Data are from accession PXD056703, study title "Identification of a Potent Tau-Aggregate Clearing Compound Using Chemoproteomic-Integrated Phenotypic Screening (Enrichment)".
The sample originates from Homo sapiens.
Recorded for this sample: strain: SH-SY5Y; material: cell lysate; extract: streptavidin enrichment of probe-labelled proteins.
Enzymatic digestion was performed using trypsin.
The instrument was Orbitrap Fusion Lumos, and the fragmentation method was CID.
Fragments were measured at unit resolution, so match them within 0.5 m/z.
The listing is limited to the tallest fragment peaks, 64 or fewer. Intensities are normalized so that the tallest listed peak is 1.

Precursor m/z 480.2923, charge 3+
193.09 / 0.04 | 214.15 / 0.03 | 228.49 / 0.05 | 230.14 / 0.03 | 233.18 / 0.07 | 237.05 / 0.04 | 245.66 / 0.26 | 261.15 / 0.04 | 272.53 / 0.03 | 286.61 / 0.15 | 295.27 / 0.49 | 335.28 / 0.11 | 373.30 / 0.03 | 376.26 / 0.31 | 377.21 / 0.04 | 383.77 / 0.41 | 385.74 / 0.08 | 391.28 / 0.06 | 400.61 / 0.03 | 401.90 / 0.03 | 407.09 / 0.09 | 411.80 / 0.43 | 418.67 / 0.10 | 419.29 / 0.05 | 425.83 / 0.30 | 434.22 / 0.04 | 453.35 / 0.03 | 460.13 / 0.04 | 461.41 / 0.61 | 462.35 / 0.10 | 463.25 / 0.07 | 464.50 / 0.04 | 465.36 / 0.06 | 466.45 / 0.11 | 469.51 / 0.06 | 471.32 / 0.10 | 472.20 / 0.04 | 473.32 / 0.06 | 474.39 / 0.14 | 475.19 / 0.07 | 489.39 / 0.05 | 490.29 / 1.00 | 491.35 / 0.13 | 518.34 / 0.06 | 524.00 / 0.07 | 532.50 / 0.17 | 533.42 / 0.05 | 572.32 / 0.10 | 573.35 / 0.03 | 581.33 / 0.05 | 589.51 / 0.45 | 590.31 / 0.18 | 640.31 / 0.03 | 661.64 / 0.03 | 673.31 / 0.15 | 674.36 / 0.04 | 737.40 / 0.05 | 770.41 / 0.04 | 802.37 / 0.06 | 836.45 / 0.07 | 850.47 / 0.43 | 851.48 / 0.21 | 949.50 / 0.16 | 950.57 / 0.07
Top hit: FLLHEPIVNK[+229.1629]
Match confidence: secure, 99%
Also possible: -
Chemical formula: C66[13C]4H112N15[15N]O16
Monoisotopic mass: 1437.8547 Da
Intensity explained: 56%
Cleavages seen: 6 of 9
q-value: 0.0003
Stretches of unproven order: F1-L2, L3-E5
Labelled peaks: y1 at 376.26 | y2 at 490.29 | y2(2+) at 245.66 | y3 at 589.51 | y3(2+) at 295.27 | b2 at 261.15 | b5 at 640.31 | b6 at 737.40 | b7 at 850.47 | b7(2+) at 425.83 | b8 at 949.50 | b9(2+) at 532.50 | y2-17 at 473.32 | y3-17 at 572.32 | b8-18(2+) at 466.45 | a2 at 233.18 | precursor-18(3+) at 474.39 | y1 M+1 at 377.21 | y2 M+1 at 491.35 | y3-17 M+1 at 573.35 | y3 M+1 at 590.31 | b7 M+1 at 851.48 | b8 M+1 at 950.57